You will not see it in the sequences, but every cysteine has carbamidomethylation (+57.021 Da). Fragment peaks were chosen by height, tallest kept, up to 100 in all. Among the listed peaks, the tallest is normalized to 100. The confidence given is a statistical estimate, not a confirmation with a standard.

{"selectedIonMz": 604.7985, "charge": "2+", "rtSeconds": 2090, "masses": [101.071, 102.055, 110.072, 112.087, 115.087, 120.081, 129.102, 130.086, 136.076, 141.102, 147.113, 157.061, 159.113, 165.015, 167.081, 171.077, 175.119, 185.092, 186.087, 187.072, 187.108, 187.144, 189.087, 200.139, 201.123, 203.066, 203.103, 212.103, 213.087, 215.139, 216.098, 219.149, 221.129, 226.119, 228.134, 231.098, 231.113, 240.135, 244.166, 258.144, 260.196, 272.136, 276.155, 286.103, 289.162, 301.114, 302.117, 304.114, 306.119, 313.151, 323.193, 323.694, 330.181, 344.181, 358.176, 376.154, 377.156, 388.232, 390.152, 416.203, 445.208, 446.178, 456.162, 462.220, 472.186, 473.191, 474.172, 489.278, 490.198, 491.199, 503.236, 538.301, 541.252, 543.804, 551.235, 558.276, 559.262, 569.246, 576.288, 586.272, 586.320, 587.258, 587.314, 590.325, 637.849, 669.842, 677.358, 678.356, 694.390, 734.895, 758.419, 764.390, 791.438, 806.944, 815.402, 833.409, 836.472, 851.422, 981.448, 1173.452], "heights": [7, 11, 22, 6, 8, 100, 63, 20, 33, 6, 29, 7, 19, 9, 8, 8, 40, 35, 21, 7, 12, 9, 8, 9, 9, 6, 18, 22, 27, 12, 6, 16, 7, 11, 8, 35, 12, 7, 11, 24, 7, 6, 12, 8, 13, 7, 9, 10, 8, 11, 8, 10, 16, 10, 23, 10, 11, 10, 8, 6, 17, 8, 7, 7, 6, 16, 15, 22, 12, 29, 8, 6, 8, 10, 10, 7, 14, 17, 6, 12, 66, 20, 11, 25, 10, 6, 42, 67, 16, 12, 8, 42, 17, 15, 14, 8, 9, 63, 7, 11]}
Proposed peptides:
1. (-17.03)-QFVSSSTTVNR, 0.99
PTMs: cyclisation to pyroglutamate on the N-terminus | Calculated monoisotopic mass: 1207.5833 Da | Precursor mass error: -0.7 ppm | Share of listed intensity explained: 28% | Bonds covered: 8 of 10 | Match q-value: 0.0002 | Observed mass: 1207.582 Da
Ions assigned:
120.081	immonium F
851.422	y8
677.358	y6
764.390	y7
175.119	y1
590.325	y5
358.176	b3
489.278	y4
445.208	b4
330.181	a3
289.162	y2
231.113	a2
388.232	y3
833.409	y8-18
101.071	immonium Q
112.087	immonium R-17
272.136	y2-17

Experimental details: The peptides come from proteins digested with trypsin. Acquired on Q Exactive HF-X.